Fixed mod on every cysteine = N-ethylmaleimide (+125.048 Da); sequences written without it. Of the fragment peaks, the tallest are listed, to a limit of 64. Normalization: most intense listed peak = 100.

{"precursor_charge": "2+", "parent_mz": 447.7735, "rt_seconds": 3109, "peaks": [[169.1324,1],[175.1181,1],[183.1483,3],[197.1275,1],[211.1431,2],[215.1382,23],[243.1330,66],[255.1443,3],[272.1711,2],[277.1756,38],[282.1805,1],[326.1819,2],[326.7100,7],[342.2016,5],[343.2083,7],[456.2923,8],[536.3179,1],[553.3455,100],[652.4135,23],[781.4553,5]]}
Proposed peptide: LEVPIAPR, probability 0.99
Molecular formula: C41H71N11O11; Precursor mass error: -1.1 ppm; Stretches of unproven order: none
What each peak is: 175.1181 [y1], 272.1711 [y2], 343.2083 [y3], 456.2923 [y4], 553.3455 [y5], 277.1756 [y5 2+], 652.4135 [y6], 326.7100 [y6 2+], 781.4553 [y7], 243.1330 [b2], 342.2016 [b3], 255.1443 [y2-NH3], 326.1819 [y3-NH3], 536.3179 [y5-NH3], 215.1382 [a2], 169.1324 [int. VP-CO], 183.1483 [int. PI-CO], 197.1275 [int. VP], 211.1431 [int. PI], 282.1805 [int. PIA]

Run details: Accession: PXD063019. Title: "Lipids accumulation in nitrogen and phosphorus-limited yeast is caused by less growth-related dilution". Organisms in this study: Yarrowia lipolytica and Rhodotorula toruloides. Experimental condition: strain: IFO0880; material: cells; method: label-free data-dependent acquisition, Orbitrap Fusion Lumos. Digestion enzyme: trypsin. Ions fragmented via HCD.